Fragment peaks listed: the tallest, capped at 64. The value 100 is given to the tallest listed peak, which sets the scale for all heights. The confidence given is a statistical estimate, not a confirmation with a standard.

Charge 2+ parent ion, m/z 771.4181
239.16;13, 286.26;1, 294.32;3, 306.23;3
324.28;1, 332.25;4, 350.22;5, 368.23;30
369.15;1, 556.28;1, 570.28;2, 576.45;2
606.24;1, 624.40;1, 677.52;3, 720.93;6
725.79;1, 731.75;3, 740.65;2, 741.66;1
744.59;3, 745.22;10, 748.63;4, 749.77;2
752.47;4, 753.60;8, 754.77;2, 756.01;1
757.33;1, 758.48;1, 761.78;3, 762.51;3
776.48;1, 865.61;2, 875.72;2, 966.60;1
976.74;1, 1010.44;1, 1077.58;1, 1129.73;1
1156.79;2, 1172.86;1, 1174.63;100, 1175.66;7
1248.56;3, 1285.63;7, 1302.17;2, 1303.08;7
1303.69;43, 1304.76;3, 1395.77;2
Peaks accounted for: 239.16 (b2), 350.22 (b3-18), 368.23 (b3), 369.15 (b3 M+1), 576.45 (y4), 677.52 (y5), 720.93 (y12^2+), 762.51 (precursor-18^2+), 865.61 (b8), 875.72 (y7), 1156.79 (y10-18), 1174.63 (y10), 1175.66 (y10 M+1), 1285.63 (y11-18), 1303.69 (y11), 1304.76 (y11 M+1)
Candidates:
  THEPTTVVTYLFK(+6) (prob. 99%)
Mods: a heavy SILAC label on K13 | Elemental formula: C66[13C]6H110N16O21 | Calculated monoisotopic mass: 1540.8233 Da | Mass error: -1.1 ppm | Bond coverage: 6 of 12 | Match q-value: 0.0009 | From protein: Arginine--tRNA ligase, cytoplasmic (YDR341C, Q05506)

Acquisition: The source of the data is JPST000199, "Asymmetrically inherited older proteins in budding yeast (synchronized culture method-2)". The sample was obtained from Saccharomyces cerevisiae. Sample conditions: run type: fraction series; material: mother cells; time: one synchronized cell cycle from virgin G1 cells; fraction: 14. Cleavage enzyme: trypsin. These spectra were measured on LTQ Orbitrap. Fragments were measured at unit resolution, so match them within 0.5 m/z.